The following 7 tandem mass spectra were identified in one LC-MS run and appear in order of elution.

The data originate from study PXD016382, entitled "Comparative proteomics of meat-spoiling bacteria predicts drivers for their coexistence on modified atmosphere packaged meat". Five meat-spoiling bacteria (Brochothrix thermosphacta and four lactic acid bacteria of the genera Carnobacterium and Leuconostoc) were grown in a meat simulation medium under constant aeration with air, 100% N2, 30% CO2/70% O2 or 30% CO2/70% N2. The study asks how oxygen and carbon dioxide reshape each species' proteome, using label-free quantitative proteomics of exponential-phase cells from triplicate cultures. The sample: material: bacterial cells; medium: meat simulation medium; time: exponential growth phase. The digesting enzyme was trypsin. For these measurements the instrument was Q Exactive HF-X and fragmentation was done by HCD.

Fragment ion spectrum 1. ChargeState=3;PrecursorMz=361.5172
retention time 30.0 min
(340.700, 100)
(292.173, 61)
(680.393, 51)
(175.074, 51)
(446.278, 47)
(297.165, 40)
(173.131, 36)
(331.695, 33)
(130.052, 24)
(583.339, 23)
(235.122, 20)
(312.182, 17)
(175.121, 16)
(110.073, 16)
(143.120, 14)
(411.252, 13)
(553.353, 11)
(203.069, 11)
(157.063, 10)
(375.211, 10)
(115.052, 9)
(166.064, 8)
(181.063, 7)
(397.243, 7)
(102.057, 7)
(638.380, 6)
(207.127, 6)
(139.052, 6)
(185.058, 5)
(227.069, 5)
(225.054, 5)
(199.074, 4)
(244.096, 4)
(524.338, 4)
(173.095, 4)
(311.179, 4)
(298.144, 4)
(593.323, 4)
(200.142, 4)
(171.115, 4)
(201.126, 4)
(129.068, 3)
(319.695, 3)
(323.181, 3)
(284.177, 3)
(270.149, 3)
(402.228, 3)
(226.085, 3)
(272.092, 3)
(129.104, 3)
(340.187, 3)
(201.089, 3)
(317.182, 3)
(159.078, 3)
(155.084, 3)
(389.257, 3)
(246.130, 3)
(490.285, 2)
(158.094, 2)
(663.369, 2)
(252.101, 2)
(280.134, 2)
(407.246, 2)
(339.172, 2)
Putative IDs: {"EDAENLVHR": "good"}
Calculated monoisotopic mass: 1081.5152 Da
Matched intensity: 13%
Assigned peaks: 102.057 = a1+, 110.073 = immonium H, 158.094 = y1-NH3+, 175.121 = y1+, 227.069 = b2-H2O+, 311.179 = y5-NH3++, 312.182 = y2+, 319.695 = y5++, 375.211 = y6-H2O++, 411.252 = y3+, 524.338 = y4+, 638.380 = y5+
Apparently also in the isolation window: DSSIPHGTIR/3 at m/z 361.53, with 203.069 = b2+, 389.257 = y3+, 446.278 = y4+, 583.339 = y5+, 680.393 = y6+

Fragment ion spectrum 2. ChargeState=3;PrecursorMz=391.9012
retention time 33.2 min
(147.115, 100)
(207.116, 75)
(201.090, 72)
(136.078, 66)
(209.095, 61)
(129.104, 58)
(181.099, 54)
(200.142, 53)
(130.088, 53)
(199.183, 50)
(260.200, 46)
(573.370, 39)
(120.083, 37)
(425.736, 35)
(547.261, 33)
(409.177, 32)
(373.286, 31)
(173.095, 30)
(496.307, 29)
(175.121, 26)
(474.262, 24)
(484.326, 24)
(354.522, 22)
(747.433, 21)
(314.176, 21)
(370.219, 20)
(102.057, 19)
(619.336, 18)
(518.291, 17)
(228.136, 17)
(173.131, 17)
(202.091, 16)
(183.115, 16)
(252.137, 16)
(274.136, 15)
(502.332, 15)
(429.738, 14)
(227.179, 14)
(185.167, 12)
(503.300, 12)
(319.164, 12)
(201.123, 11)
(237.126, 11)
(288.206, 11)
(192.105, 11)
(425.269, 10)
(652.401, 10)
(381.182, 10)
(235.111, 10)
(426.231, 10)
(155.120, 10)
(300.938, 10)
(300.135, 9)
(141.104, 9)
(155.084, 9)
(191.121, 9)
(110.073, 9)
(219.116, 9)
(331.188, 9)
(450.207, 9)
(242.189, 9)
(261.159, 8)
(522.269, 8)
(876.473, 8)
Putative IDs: {"LLAEEETLKK": "good"}
Calculated monoisotopic mass: 1172.6653 Da
Matched intensity: 23%
Taxon: Carnobacterium divergens
Assigned peaks: 102.057 = immonium E, 129.104 = y1-H2O+, 130.088 = y1-NH3+, 147.115 = y1+, 199.183 = a2+, 227.179 = b2+, 429.738 = y7-H2O++, 474.262 = y8++, 747.433 = y6+, 876.473 = y7+

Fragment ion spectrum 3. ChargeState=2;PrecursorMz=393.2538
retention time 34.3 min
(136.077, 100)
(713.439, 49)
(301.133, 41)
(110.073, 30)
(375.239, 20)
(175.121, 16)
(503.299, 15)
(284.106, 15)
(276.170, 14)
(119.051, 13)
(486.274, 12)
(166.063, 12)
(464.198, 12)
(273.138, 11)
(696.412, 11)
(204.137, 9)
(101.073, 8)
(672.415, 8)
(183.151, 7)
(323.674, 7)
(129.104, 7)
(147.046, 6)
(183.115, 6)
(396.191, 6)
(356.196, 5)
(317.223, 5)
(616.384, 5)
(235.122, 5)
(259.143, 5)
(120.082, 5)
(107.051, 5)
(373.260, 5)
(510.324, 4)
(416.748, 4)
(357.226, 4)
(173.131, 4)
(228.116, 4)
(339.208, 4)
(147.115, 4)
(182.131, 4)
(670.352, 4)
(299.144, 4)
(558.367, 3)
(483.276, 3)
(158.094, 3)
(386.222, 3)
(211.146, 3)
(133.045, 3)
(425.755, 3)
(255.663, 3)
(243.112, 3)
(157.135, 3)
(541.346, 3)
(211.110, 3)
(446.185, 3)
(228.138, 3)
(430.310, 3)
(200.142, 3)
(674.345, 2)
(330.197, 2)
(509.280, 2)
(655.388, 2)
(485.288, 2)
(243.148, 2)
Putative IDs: {"LNQLIGK": "good"}
Calculated monoisotopic mass: 784.4807 Da
Matched intensity: 11%
Assigned peaks: 101.073 = immonium Q, 129.104 = y1-H2O+, 147.115 = y1+, 200.142 = a2+, 204.137 = y2+, 211.110 = b2-NH3+, 228.138 = b2+, 317.223 = y3+, 356.196 = b3+, 430.310 = y4+, 541.346 = y5-NH3+, 558.367 = y5+, 655.388 = y6-NH3+, 672.415 = y6+
Apparently also in the isolation window: YYHPLQVTR/3 at m/z 392.88, with 175.121 = y1+, 276.170 = y2+, 375.239 = y3+, 464.198 = b3+, 503.299 = y4+, 616.384 = y5+, 713.439 = y6+

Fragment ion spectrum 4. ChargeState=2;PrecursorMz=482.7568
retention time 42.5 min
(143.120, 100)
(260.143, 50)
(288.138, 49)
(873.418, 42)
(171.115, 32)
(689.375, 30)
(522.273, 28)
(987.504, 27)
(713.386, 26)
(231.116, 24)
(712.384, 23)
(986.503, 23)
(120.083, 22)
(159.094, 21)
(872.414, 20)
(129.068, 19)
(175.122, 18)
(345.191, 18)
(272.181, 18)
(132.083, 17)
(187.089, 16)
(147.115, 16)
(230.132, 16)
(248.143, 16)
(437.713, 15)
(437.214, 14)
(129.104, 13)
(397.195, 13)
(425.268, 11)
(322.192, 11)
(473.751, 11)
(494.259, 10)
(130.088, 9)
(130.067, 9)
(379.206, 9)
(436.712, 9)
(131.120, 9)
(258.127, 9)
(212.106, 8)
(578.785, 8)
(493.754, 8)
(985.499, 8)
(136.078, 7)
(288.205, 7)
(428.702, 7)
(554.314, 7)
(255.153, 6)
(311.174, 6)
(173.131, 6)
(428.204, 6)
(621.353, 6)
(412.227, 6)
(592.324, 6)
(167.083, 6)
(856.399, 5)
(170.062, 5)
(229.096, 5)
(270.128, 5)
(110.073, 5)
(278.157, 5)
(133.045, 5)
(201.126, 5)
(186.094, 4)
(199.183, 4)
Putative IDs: {"QFPNVTMK": "good"}
Calculated monoisotopic mass: 963.4848 Da
Matched intensity: 17%
Taxon: Carnobacterium divergens
Assigned peaks: 120.083 = immonium F, 129.104 = y1-H2O+, 130.088 = y1-NH3+, 147.115 = y1+, 248.143 = a2+, 258.127 = b2-H2O+, 278.157 = y2+, 345.191 = y6++, 379.206 = y3+, 473.751 = p-H2O++, 592.324 = y5+, 689.375 = y6+
Apparently also in the isolation window: AVTWIC[Carbamidomethyl]GTEHIR/3 at m/z 481.58, with 171.115 = b2+, 175.122 = y1+, 288.205 = y2+, 425.268 = y3+, 554.314 = y4+, 712.384 = y6+, 872.414 = y7+, 985.499 = y8+

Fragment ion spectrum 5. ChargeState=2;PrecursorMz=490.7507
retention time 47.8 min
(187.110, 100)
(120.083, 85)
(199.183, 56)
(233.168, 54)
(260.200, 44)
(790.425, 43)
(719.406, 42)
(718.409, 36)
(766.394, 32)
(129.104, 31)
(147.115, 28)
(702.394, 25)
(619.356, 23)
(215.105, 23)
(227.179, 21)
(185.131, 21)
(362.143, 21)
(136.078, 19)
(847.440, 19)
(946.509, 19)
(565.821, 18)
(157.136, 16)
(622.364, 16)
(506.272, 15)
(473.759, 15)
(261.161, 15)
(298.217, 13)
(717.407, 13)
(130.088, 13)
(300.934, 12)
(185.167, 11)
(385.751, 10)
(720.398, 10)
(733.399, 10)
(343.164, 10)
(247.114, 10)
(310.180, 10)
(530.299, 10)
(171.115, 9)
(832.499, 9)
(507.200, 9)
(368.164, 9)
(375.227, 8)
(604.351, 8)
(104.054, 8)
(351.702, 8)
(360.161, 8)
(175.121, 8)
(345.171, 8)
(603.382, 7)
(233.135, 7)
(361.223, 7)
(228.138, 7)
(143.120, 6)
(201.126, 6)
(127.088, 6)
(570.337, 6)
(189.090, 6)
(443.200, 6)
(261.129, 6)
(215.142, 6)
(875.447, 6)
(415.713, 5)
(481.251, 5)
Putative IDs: {"DVM[Oxidation]IMDLK": "firm"}
Calculated monoisotopic mass: 979.4718 Da
Matched intensity: 35%
Assigned peaks: 104.054 = immonium M, 129.104 = y1-H2O+, 130.088 = y1-NH3+, 147.115 = y1+, 187.110 = a2+, 215.105 = b2+, 260.200 = y2+, 310.180 = y5++, 360.161 = internal-IMD, 362.143 = b3+, 375.227 = y3+, 506.272 = y4+, 507.200 = internal-M[Oxidation]IMD, 619.356 = y5+, 702.394 = y6-CH4SO+, 766.394 = y6+
Apparently also in the isolation window: LILAIVQDKDSVR/3 at m/z 490.63, with 175.121 = y1+, 227.179 = b2+, 361.223 = y3+, 604.351 = y5+, 847.440 = y7+, 946.509 = y8+

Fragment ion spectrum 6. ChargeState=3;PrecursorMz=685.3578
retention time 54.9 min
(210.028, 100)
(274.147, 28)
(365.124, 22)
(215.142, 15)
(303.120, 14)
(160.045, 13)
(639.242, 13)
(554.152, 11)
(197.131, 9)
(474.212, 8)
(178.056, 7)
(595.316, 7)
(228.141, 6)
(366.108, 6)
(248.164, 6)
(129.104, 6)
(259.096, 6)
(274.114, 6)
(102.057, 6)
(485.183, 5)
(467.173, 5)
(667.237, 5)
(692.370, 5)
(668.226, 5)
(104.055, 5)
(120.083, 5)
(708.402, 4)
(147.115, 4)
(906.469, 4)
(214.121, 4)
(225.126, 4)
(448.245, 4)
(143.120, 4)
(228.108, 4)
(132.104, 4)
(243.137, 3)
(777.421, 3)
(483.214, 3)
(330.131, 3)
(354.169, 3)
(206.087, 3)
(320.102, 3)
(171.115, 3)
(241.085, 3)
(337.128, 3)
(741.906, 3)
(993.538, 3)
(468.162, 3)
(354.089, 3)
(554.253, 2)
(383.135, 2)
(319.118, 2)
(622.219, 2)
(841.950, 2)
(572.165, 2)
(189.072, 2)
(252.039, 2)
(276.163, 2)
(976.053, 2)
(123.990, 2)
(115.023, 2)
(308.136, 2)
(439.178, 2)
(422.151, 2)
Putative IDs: {"EIEEAVFDKDGLLFAETK": "firm"}
Calculated monoisotopic mass: 2053.0256 Da
Matched intensity: 22%
Taxon: Carnobacterium divergens
Assigned peaks: 102.057 = a1+, 120.083 = immonium F, 129.104 = y1-H2O+, 147.115 = y1+, 215.142 = a2+, 225.126 = b2-H2O+, 243.137 = b2+, 248.164 = y2+, 330.131 = internal-EEA, 354.169 = b3-H2O+, 448.245 = y4+, 483.214 = b4-H2O+, 554.253 = b5-H2O+, 595.316 = y5+, 692.370 = y12++, 708.402 = y6+, 741.906 = y13++, 777.421 = y14++, 841.950 = y15++, 906.469 = y16++, 993.538 = y9+

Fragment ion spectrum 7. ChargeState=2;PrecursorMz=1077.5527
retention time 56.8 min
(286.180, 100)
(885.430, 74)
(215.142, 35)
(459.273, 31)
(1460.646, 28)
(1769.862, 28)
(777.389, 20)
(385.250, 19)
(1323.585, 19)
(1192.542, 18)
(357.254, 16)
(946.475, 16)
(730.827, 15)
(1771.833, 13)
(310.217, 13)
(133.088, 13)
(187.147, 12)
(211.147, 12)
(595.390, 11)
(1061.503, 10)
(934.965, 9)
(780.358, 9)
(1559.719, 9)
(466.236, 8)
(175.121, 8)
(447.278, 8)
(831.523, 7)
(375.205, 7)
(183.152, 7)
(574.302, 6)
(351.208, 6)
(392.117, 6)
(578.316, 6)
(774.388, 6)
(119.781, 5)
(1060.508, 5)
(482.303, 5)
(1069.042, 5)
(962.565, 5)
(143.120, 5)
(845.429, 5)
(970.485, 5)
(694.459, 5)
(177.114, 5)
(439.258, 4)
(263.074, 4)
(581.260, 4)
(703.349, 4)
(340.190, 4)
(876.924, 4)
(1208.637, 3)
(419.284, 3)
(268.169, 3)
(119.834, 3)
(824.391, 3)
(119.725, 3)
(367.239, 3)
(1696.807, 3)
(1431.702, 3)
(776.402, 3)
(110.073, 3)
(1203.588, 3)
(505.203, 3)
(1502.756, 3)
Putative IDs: {"TLAVPIVHMMDTAAEDGNIR": "firm"}
Calculated monoisotopic mass: 2153.0609 Da
Matched intensity: 81%
Taxon: Carnobacterium divergens
Assigned peaks: 110.073 = immonium H, 175.121 = y1+, 183.152 = internal-PI-CO, 187.147 = a2+, 211.147 = internal-PI, 215.142 = b2+, 268.169 = b3-H2O+, 286.180 = b3+, 310.217 = internal-VPI, 357.254 = a4+, 367.239 = b4-H2O+, 385.250 = b4+, 447.278 = internal-PIVH, 459.273 = y4+, 482.303 = b5+, 574.302 = y5+, 578.316 = internal-PIVHM, 595.390 = b6+, 694.459 = b7+, 703.349 = y6+, 730.827 = y13++, 774.388 = y7+, 780.358 = y14++, 831.523 = b8+, 845.429 = y8+, 876.924 = b17++, 885.430 = y16++, 934.965 = y17++, 946.475 = y9+, 962.565 = b9+, 970.485 = y18++, 1061.503 = y10+, 1069.042 = p-NH3++, 1192.542 = y11+, 1208.637 = b11+, 1323.585 = y12+, 1460.646 = y13+, 1559.719 = y14+, 1769.862 = y16+